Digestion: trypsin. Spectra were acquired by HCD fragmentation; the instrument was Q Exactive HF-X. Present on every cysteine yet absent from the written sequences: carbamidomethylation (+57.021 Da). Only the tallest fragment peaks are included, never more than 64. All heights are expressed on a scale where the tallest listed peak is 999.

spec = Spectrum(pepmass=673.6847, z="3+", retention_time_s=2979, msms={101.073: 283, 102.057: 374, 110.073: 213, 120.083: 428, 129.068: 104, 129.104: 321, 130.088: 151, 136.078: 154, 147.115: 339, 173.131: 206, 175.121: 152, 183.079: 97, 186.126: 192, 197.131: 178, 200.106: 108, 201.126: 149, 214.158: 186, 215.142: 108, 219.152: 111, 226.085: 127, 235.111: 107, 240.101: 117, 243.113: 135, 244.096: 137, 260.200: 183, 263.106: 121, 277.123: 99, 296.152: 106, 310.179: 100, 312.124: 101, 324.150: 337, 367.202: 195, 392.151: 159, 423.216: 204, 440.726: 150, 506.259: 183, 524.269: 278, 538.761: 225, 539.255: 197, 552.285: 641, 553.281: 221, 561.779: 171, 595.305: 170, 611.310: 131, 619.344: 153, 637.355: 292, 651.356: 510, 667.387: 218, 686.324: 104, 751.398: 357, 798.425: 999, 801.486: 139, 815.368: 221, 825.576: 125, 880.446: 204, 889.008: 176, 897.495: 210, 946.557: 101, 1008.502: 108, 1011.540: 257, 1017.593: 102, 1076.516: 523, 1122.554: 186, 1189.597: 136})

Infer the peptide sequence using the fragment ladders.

With a charge of 3+, the precursor at m/z 673.6847 amounts to 2018.032 Da as a neutral molecule.

The y ions, taken from the C-terminus, build up from water plus a proton (19.018):
y1 147.115: +128.097 = K
y2 310.179: +163.064 = Y
y3 367.202: +57.023 = G
y5 552.285: +185.083 = a gap that may be A + N, or G + Q (this step gives no order)
y6 651.356: +99.071 = V
y7 798.425: +147.069 = F
y8 897.495: +99.070 = V
y9 1011.540: +114.045 = N
Final y -> MH+: 1007.50 = a gap of unknown composition

b ions, from the N-terminus, starting at a proton (1.007):
b2 324.150: +323.143 = a gap that may be H + W (this step gives no order)
b3 423.216: +99.066 = V
b4 524.269: +101.053 = T
b5 637.355: +113.086 = L/I
b6 751.398: +114.043 = N
b7 880.446: +129.048 = E
b8 1008.502: +128.056 = Q
b9 1122.554: +114.052 = N

Putting the steps together: <gap 323.143>VTLNEQNVFV<gap 185.083>GYK. This is not a full sequence. I and L are not distinguished.

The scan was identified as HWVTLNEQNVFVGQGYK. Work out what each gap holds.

323.143 Da is HW, whose residues add up to 323.138.
185.083 Da is GQ, whose residues add up to 185.080.
The whole peptide comes to 2018.001 Da, against 2018.032 measured.

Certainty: 99%
Explained peaks:
147.115 y_1 +K
310.179 y_2 +Y
367.202 y_3 +G
552.285 y_5 +GQ
651.356 y_6 +V
798.425 y_7 +F
897.495 y_8 +V
1011.540 y_9 +N
324.150 b_2 +HW
423.216 b_3 +V
524.269 b_4 +T
637.355 b_5 +L
751.398 b_6 +N
880.446 b_7 +E
440.726 b_7^2
1008.502 b_8 +Q
1122.554 b_9 +N
561.779 b_9^2
611.310 b_10^2 +V
129.104 y_1-H2O
130.088 y_1-NH3
506.259 b_4-H2O
619.344 b_5-H2O
296.152 a_2
173.131 internal VT-CO
197.131 internal TL-H2O
201.126 internal VT
215.142 internal TL
226.085 internal NE-H2O
243.113 internal QN
244.096 internal NE
101.073 immonium Q
102.057 immonium E
110.073 immonium H
120.083 immonium F
136.078 immonium Y